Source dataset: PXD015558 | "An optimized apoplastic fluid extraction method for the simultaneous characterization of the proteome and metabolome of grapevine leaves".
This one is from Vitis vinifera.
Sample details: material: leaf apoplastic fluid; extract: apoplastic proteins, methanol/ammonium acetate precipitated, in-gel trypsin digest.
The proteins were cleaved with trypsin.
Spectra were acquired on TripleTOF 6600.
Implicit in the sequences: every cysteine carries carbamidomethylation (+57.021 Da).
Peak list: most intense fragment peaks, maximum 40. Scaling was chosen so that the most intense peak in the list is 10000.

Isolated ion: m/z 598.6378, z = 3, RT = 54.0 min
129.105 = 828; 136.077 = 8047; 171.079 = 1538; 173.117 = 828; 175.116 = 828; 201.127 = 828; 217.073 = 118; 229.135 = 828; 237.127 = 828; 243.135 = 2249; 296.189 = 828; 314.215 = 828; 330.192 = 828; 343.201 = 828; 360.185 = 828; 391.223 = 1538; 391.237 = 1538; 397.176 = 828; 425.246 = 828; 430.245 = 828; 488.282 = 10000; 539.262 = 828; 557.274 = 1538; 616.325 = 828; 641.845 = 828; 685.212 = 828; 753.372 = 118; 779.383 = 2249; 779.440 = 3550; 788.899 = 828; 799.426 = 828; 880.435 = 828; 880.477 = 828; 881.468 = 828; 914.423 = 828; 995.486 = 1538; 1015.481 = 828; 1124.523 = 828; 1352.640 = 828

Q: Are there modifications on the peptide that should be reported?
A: None to report.

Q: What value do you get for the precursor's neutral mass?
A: The m/z less the proton mass (1.00728), all multiplied by 3, is 1792.892 Da.

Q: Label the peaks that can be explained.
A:
- y1-H2O, 129.11
- immonium Y, 136.08
- b2, 201.13
- internal LE, 243.14
- b3-H2O, 296.19
- b3, 314.22
- internal TLQ, 343.20
- y3, 391.24
- b4-NH3, 425.25
- y4, 488.28
- b5-H2O, 539.26
- b5, 557.27
- y5, 616.33
- y6, 779.38
- y13-NH3 2+, 788.90
- b7, 799.43
- y7, 880.48
- y7 iso1, 881.47
- b8, 914.42
- y8, 995.49
- b9, 1015.48
- y9, 1124.52
- y11, 1352.64

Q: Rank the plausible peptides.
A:
  VTLQDLEDTYQPPFK	99%